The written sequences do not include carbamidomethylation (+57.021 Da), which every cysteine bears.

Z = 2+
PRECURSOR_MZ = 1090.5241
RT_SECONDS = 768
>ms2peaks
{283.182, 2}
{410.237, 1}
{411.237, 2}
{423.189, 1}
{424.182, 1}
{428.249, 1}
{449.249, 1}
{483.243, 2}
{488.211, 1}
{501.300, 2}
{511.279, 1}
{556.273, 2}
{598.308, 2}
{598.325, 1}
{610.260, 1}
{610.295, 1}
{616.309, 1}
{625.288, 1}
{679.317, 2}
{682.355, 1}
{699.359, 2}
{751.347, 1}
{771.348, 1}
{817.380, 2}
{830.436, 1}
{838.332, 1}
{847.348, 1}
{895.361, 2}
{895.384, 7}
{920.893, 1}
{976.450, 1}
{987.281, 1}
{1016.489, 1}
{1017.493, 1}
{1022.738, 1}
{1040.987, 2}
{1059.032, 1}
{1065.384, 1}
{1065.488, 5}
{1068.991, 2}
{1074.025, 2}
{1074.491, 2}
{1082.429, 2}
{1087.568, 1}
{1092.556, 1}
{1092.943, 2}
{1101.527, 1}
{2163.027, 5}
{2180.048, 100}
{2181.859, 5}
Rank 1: VGATVTSTNGQVGIGDNVSM[+15.9949]EK
ID confidence: 0.90
PTMs: oxidation on M20; Monoisotopic mass: 2179.0427 Da; Share of listed intensity explained: 67%; Cleavages seen: 6 of 21; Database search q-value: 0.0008; Protein match: Outer membrane autotransporter barrel domain protein (Amuc_0687, B2UPY9); Protein positions: 145-166; Measured neutral mass: 2179.034 Da; Order not fixed by the main ion series: G2-V5, T6-Q11, G13-I14, G15-S19, M20-K22
Peak identities: y3 = 423.19, y8 = 895.38, y10 = 1065.49, y21++ = 1040.99, b5 = 428.25, b11 = 1016.49, y16-H2O++ = 817.38, b5-H2O = 410.24, b6-H2O = 511.28, b7-H2O = 598.33, b8-H2O = 699.36, precursor = 2180.05, b11 isotope = 1017.49

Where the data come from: Organism: Akkermansia muciniphila ATCC BAA-835. The peptides come from proteins digested with trypsin. MS used: timsTOF Pro.